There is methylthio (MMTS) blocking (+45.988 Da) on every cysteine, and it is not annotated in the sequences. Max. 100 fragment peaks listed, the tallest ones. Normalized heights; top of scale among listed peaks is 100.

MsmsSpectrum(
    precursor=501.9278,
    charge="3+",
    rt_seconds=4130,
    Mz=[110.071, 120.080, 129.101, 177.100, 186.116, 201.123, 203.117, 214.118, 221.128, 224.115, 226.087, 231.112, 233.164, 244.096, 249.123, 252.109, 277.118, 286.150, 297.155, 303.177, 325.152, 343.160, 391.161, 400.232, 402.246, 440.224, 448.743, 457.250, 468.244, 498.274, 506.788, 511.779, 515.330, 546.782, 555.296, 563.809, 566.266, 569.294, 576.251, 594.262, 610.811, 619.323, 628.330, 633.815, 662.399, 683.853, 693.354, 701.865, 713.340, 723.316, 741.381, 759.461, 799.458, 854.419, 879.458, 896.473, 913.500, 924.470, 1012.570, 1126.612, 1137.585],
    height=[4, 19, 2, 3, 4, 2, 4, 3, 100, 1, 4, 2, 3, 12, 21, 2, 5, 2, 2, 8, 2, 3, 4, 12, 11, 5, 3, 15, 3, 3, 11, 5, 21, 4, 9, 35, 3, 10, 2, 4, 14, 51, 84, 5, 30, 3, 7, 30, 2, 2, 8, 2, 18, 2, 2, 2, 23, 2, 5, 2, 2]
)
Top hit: TFENVNHFLVQR, 0.99
PTMs: none
Molecular formula: C68H102N20O19
Precursor mass error: -1.0 ppm
Explained intensity: 83%
Backbone bonds with an ion: 10 of 11
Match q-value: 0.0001
Measured neutral mass: 1502.762 Da
Fragment ions: y2 +QR = 303.177; y3 +V = 402.246; y4 +L = 515.330; y5 +F = 662.399; y6 +H = 799.458; y6++ = 400.232; y7 +N = 913.500; y7++ = 457.250; y8 +V = 1012.570; y8++ = 506.788; y9 +N = 1126.612; y9++ = 563.809; y10++ +E = 628.330; y11++ +F = 701.865; y11+++ = 468.244; b2 +TF = 249.123; y2-NH3 = 286.150; y7-NH3 = 896.473; y7-NH3++ = 448.743; y8-NH3++ = 498.274; y9-NH3++ = 555.296; y10-H2O++ = 619.323; y11-NH3++ = 693.354; b2-H2O = 231.112; a2 = 221.128; int. NV = 214.118; int. NH-CO = 224.115; int. NH = 252.109; int. FE = 277.118; int. ENV-H2O = 325.152; int. ENV = 343.160; int. FEN = 391.161; immonium H = 110.071; immonium F = 120.080

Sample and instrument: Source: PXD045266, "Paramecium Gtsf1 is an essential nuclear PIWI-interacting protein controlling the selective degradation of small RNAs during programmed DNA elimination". Source species: Paramecium triaurelia. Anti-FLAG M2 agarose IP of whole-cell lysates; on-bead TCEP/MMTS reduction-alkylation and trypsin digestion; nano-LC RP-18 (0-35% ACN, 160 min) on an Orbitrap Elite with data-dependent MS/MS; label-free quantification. Sample details: strain: 51; material: whole cells; time: about 1.5 h before onset of autogamy; extract: anti-FLAG immunoprecipitation. Digestion of the proteins employed trypsin. Acquired on LTQ Orbitrap Elite.